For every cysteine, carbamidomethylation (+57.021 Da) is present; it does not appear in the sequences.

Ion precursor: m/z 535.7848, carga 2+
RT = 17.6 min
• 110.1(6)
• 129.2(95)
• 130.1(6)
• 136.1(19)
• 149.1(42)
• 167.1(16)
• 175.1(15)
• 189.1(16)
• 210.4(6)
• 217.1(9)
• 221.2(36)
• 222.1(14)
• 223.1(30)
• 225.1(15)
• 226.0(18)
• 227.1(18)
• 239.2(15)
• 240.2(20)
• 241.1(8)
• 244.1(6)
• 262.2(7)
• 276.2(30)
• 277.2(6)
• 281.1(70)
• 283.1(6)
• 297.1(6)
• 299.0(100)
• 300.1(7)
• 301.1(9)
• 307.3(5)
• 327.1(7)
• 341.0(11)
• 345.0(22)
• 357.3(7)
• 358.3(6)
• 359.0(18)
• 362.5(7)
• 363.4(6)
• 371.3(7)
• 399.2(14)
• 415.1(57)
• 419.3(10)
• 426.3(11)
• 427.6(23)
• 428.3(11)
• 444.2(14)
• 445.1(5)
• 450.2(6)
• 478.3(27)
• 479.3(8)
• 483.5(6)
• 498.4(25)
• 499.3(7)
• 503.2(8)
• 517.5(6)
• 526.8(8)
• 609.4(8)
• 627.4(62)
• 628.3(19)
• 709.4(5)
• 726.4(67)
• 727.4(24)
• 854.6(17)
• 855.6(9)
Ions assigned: y(1)+ +R (175.1); y(2)+ +S (262.2); y(3)+ +H (399.2); y(4)+ +V (498.4); y(5)+ +E (627.4); y(6)+ +V (726.4); y(7)+ +K (854.6); b(2)+ +SE (217.1); b(4)+ +KV (444.2); y(2)-H2O+ (244.1); y(5)-H2O+ (609.4); y(6)-NH3+ (709.4); b(3)-H2O+ (327.1); b(4)-H2O+ (426.3); a(2)+ (189.1); parent-H2O++ (526.8); immonium H (110.1); b(4)+ isotope (445.1); y(4)+ isotope (499.3); y(5)+ isotope (628.3); y(6)+ isotope (727.4); y(7)+ isotope (855.6)
Peptide call: SEKVEVHSR
Match confidence: 99%
Molecular formula: C44H75N15O16; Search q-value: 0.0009; Source protein: Guide RNA binding protein (Tb11.01.4860, Q382K8); Position in protein: 142-150; Neutral mass: 1069.555 Da; Order taken from the database: S1-E2

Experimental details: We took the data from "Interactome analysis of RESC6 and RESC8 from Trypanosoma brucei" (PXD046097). The sample was prepared from Trypanosoma brucei. The sample: strain: procyclic form 29-13; material: mitochondrial extract; extract: streptavidin pulldown of biotinylated proteins; genotype: RESC8-TurboID, RESC14 RNAi. Enzyme: trypsin. The mass spectrometer used was Orbitrap Fusion Lumos, with HCD as the fragmentation method. Expect fragment mass errors of up to 0.5 m/z.